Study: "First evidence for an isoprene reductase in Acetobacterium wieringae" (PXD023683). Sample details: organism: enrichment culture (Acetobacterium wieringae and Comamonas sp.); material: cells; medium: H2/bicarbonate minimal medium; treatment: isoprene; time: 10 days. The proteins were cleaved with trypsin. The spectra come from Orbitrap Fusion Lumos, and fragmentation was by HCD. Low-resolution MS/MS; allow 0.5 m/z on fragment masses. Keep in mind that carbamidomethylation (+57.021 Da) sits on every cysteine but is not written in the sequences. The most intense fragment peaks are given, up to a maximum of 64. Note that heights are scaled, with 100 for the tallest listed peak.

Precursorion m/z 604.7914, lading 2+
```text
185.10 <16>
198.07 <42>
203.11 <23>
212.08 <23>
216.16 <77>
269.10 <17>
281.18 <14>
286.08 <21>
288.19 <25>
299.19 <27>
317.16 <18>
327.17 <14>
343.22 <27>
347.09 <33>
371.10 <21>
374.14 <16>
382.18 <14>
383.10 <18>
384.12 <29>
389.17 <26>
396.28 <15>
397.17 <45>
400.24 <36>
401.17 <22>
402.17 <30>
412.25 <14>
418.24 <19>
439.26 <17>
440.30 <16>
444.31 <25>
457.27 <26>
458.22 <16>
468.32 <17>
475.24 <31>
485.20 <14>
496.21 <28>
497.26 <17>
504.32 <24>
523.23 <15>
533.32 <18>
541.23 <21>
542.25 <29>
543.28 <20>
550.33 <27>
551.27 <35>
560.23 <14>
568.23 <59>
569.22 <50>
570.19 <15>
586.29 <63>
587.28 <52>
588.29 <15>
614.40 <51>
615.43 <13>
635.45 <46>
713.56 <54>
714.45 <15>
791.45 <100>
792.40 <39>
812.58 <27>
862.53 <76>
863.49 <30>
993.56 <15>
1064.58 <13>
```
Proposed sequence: (carb)-TAMAGVMSEIR
Match probability: 0.75
Next best: none close
Precursor neutral mass: 1207.568 Da
Peak labels: {"y(2)": 288.19, "y(4)": 504.32, "y(5)": 635.45, "y(7)": 791.45, "y(7)^2": 396.28, "y(8)": 862.53, "y(9)": 993.56, "y(10)": 1064.58, "b(2)": 216.16, "b(3)": 347.09, "b(4)": 418.24, "b(5)": 475.24, "b(2)-H2O": 198.07, "b(4)-H2O": 400.24, "b(5)-H2O": 457.27, "y(8) 13C": 863.49}